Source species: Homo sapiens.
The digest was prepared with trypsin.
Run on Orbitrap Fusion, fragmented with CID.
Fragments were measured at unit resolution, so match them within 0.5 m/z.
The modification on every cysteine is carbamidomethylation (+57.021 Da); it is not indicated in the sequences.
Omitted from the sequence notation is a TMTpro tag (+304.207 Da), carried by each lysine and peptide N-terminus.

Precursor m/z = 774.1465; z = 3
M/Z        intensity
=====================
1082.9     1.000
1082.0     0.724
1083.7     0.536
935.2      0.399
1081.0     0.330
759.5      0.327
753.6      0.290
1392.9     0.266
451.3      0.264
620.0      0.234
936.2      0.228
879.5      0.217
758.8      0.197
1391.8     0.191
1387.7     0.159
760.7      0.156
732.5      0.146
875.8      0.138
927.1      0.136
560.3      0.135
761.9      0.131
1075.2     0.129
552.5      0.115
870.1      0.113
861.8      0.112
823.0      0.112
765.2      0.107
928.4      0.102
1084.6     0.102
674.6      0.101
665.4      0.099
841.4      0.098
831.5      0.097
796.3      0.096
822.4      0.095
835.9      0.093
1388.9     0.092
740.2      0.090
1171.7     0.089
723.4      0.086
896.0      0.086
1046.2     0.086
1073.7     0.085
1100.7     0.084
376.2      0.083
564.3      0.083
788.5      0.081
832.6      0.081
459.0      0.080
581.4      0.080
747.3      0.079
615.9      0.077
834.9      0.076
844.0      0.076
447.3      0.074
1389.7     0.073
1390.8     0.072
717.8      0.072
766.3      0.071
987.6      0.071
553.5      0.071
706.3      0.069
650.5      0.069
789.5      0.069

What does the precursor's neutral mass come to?
With 1.00728 as the proton mass, (m/z − 1.00728) × 3 = 2319.418 Da.

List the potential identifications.
YIATITDKELLK
Probability: 99%
Other candidates: none found

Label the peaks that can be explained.
451.3  y1
564.3  y2
620.0  y5²⁺
581.4  b2
753.6  b4
1082.9  b7
879.5  b10²⁺
935.2  b11²⁺
861.8  y10-H2O²⁺
1083.7  b7 13C

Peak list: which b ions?
b2, b4, b7, b10 and b11.

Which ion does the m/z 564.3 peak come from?
At m/z 564.3: y2, corresponding to the last 2 residues (LK), charge 1+.